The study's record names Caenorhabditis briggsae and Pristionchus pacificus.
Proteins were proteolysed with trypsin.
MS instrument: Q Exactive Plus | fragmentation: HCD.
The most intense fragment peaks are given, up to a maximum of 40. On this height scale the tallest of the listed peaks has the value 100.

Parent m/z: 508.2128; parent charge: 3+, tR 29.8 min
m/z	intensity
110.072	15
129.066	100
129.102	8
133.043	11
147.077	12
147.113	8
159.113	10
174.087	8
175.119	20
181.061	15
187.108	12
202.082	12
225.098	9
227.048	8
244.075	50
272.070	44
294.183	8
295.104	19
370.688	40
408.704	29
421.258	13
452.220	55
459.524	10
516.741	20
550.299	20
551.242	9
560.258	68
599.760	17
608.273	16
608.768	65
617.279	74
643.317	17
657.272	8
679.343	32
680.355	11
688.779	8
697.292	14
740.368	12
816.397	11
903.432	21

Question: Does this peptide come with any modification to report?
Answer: Yes, modified as follows: carbamidomethylation on C2.

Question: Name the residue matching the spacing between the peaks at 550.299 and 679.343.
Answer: Between the peaks lies a gap of 129.044, matching glutamate (E), for which the residue mass is 129.043.

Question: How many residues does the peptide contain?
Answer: Number of residues: 12.

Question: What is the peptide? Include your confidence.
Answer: {"EC[Carbamidomethyl]NSESHEEFVR": 0.99}

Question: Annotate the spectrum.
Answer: y1 (175.119), y3 (421.258), y4 (550.299), y5 (679.343), y6 (816.397), y6^2 (408.704), y7 (903.432), y7^2 (452.220), y8^2 (516.741), y9^2 (560.258), y10^2 (617.279), y11^2 (697.292), y10-H2O^2 (608.273), y10-NH3^2 (608.768), y11-NH3^2 (688.779), b2-H2O (272.070), int. NS-CO (174.087), int. NS (202.082), int. SH (225.098), H immonium (110.072), C(cam) immonium (133.043)